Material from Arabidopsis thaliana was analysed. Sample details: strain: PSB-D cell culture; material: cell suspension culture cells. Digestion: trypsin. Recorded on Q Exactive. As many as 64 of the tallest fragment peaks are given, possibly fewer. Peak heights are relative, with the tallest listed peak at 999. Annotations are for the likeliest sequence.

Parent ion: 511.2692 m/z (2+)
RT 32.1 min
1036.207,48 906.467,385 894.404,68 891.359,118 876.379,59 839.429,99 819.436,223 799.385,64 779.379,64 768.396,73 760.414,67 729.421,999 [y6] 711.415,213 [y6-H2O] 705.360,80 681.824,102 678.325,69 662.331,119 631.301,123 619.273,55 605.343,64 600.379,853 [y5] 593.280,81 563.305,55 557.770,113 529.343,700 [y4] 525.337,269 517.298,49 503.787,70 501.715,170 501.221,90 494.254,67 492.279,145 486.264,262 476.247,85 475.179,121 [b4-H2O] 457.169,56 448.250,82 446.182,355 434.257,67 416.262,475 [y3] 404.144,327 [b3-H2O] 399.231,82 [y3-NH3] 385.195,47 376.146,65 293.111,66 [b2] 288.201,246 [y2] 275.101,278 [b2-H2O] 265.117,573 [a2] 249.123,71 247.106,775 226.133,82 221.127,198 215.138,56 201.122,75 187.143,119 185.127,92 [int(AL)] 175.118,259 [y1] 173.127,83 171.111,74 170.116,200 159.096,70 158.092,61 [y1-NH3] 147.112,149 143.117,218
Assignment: EYEALQLR
Reliability: 99%
Runners-up: none
Mods: none
Elemental formula: C45H72N12O15
Precursor mass error: -0.2 ppm
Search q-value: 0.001
Neutral mass: 1020.524 Da
Stretches of unproven order: E1-Y2